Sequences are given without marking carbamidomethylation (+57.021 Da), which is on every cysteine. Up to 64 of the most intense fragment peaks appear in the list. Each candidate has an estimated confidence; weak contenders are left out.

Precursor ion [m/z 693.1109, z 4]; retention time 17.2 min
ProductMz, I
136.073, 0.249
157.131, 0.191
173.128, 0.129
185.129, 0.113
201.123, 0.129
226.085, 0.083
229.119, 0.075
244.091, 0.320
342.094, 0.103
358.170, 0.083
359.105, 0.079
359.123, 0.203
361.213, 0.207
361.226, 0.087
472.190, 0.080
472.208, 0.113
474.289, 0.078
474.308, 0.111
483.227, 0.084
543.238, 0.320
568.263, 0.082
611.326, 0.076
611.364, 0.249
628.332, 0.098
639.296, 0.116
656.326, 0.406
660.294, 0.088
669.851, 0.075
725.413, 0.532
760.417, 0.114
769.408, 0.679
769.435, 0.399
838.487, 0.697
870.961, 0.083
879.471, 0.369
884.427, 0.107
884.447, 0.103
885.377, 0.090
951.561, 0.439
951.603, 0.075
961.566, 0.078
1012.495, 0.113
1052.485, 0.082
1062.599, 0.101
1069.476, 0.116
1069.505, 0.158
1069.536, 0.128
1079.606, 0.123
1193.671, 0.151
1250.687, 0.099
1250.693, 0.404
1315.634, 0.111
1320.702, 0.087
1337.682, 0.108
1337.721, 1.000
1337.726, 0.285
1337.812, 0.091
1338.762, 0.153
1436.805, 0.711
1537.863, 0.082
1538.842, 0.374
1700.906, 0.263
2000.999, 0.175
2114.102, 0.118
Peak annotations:
m/z 1436.805: y13
m/z 838.487: y7
m/z 769.408: b7
m/z 725.413: y6
m/z 951.561: y8
m/z 656.326: b6
m/z 1250.693: y11
m/z 769.435: y14++
m/z 879.471: y16++
m/z 244.091: internal NE
m/z 543.238: b5
m/z 1337.726: y12
m/z 1700.906: y15
m/z 136.073: Y immonium
m/z 611.364: y5
m/z 361.213: y3
m/z 157.131: a2
m/z 2000.999: y18
m/z 1069.505: b10
m/z 1193.671: y10
m/z 201.123: internal TV
m/z 173.128: internal TV-CO
m/z 2114.102: y19
m/z 639.296: b6-NH3
m/z 760.417: y14-H2O++
m/z 1012.495: b9
m/z 185.129: b2
m/z 474.308: y4
m/z 1315.634: b12-H2O
m/z 884.427: b8
m/z 1062.599: y9-NH3
m/z 628.332: a6
m/z 1320.702: y12-NH3
m/z 358.170: internal VSGN
m/z 870.961: y16-NH3++
m/z 1052.485: b10-NH3
m/z 1537.863: y14
m/z 229.119: internal DI
Peptide: AINEDILDQGYTVSGNQLINHLSVR
Estimated confidence: 99%
Close rivals: none in contention
Backbone bonds with an ion: 18 of 24
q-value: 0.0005
Neutral mass: 2768.414 Da
Stretches of unproven order: A1-I2, N3-D5, N16-Q17, S23-R25

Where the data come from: The sample under study is from Pseudomonas syringae. Sample conditions: material: culture supernatant (secretome); medium: hrp-inducing minimal medium (HIM). Proteins were digested with trypsin. Instrument: TripleTOF 5600.